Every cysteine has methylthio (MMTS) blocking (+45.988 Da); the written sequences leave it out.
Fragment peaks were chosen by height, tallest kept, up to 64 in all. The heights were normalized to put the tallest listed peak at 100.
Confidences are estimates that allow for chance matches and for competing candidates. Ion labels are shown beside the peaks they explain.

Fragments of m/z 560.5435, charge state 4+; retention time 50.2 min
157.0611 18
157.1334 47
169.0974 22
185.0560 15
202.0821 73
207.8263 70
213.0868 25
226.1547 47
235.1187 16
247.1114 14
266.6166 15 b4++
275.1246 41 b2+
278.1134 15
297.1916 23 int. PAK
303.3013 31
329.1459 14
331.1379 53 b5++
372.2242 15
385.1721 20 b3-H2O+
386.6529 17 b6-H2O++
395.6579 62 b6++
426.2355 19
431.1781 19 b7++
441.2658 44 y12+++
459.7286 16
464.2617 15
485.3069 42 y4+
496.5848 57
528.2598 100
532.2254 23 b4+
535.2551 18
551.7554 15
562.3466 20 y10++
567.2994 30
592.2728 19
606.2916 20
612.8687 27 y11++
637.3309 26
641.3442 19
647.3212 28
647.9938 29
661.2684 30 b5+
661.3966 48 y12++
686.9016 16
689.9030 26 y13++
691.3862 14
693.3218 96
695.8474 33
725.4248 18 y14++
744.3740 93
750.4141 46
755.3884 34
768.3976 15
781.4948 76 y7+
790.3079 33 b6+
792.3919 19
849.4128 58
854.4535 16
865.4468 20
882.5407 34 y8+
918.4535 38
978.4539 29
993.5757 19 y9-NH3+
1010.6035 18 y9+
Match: HHQEEEAGPTLQTPAKPQLK
ID confidence: 99%
Mods: none
Molecular formula: C97H155N29O32
Calculated monoisotopic mass: 2238.1393 Da
Precursor error: +2.5 ppm
Bonds covered: 12 of 19
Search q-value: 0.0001
Source protein: INO80 complex subunit B (Ino80b, Q99PT3)
Residues: 68-87
Neutral mass: 2238.145 Da
Order not shown by the fragments: Q3-E4, P14-K16, P17-K20
Further peaks fit a co-eluting peptide: AAEGVSAADMAK, 2+, precursor 560.77. Ions: b4+ 329.1459, y5+ 535.2551, y6+ 606.2916, y7+ 693.3218, y8+ 792.3919, y9+ 849.4128, y10+ 978.4539

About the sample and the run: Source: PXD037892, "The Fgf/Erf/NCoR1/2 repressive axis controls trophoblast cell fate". Sample origin: Mus musculus. Sample conditions: strain: TSGFP trophoblast stem cell line; material: trophoblast stem cells; genotype: Tbl1x-3xFlag overexpression; treatment: PD0325901; dose: 3 µM; extract: anti-FLAG co-immunoprecipitation of nuclear extract, on-bead digest; method: Q Exactive HF. Enzymatic digestion was performed using trypsin. These are HCD spectra.